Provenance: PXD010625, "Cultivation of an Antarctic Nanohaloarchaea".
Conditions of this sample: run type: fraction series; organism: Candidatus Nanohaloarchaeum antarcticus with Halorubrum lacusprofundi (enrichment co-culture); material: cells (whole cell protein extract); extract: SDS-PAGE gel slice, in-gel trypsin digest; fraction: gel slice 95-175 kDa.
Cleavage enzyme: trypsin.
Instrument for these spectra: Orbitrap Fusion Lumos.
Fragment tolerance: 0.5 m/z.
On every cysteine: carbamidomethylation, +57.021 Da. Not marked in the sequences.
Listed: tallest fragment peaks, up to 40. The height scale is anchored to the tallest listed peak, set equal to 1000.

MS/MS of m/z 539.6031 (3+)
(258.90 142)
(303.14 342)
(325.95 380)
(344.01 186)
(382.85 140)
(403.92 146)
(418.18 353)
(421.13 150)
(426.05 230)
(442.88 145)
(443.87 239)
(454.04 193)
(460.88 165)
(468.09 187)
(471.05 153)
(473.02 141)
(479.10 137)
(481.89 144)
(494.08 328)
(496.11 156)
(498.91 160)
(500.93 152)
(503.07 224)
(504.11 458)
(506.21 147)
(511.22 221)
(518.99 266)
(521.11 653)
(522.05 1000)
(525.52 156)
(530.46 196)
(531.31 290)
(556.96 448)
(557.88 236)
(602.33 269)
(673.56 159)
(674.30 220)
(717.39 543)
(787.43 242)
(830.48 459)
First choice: GVDPAM(ox)SLLDAIDQR [99%]
Modifications: oxidation on M6
Theoretical neutral mass: 1615.7876 Da
Bond coverage: 8 of 14
Assignments:
ion	m/z
y6	717.39
y7	830.48
y3	418.18
y2	303.14
y4	531.31
y5	602.33
b8	787.43
b7	674.30
y12++	673.56